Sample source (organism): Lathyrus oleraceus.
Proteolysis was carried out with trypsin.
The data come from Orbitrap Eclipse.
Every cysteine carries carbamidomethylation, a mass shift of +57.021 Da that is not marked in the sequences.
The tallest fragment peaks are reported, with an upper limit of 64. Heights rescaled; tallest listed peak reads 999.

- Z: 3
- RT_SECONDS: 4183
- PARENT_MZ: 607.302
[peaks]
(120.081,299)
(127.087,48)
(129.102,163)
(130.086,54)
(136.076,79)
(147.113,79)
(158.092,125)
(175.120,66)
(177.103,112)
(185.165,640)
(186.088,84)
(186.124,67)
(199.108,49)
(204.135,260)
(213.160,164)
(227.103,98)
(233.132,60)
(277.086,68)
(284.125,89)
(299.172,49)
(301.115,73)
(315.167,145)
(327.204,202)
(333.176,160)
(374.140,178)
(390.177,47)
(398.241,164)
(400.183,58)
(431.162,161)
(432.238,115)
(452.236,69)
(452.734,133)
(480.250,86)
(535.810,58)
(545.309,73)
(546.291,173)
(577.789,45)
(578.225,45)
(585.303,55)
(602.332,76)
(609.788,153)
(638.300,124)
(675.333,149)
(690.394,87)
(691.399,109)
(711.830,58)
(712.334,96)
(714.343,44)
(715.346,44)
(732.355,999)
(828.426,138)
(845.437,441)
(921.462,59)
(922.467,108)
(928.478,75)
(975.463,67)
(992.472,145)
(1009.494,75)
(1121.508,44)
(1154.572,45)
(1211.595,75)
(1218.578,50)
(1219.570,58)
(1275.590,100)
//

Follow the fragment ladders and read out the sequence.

Precursor: m/z 607.302; charge: 3+; neutral mass: 1818.884 Da.

The y series is read from the C-terminus and starts from water plus a proton (19.018):
y1 147.113: +128.095 = K
y2 204.135: +57.022 = G
y3 333.176: +129.041 = E
y5 546.291: +213.115 = tentatively G + R, or N + V, order unknown
y6 675.333: +129.042 = E
y7 732.355: +57.022 = G
y8 845.437: +113.082 = L/I
y9 992.472: +147.035 = M(+15.99)
y10 1121.508: +129.036 = E
y11 1218.578: +97.070 = P
y12 1275.590: +57.012 = G
From the final y ion to the full peptide (MH+): 544.30 = unidentified residues

The b series goes from the N-terminus, and its starting value is a proton (1.007):
b2 213.160: +212.153 = tentatively L/I + V, order unknown
b3 327.204: +114.044 = N
b4 398.241: +71.037 = A
b5 545.309: +147.068 = F
b6 602.332: +57.023 = G
b8 828.426: +226.094 = tentatively E + P, order unknown
b9 975.463: +147.037 = M(+15.99)

What the steps support is (212.153 Da)NAFGPEM[+15.9949]LGE(213.115 Da)EGK; they leave the rest open. L stands for leucine or isoleucine, which have the same mass.

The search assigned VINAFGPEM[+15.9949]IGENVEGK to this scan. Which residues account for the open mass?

The gap of 212.153 is VI, calculated 212.152.
The gap of 213.115 is NV, calculated 213.111.
The whole peptide comes to 1818.882 Da, against 1818.884 measured.

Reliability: very strong, 99%
Identified fragments: 147.113 is y1; 204.135 is y2; 333.176 is y3; 546.291 is y5; 675.333 is y6; 732.355 is y7; 845.437 is y8; 992.472 is y9; 1121.508 is y10; 1218.578 is y11; 609.788 is y11^2+; 1275.590 is y12; 638.300 is y12^2+; 711.830 is y13^2+; 213.160 is b2; 327.204 is b3; 398.241 is b4; 545.309 is b5; 602.332 is b6; 828.426 is b8; 975.463 is b9; 129.102 is y1-H2O; 130.086 is y1-NH3; 186.124 is y2-H2O; 315.167 is y3-H2O; 714.343 is y7-H2O; 928.478 is y9-CH4SO; 1154.572 is y11-CH4SO; 577.789 is y11-CH4SO^2+; 1211.595 is y12-CH4SO; 585.303 is b6-NH3; 185.165 is a2; 158.092 is NA-CO internal; 186.088 is NA internal; 199.108 is PE-CO internal; 227.103 is PE internal; 277.086 is EM[+15.9949] internal; 284.125 is GPE internal; 299.172 is INA internal; 301.115 is GEN internal; 374.140 is PEM[+15.9949] internal; 390.177 is NAFG internal; 400.183 is GENV internal; 431.162 is GPEM[+15.9949] internal; 120.081 is imm(F); 712.334 is y13^2+ iso1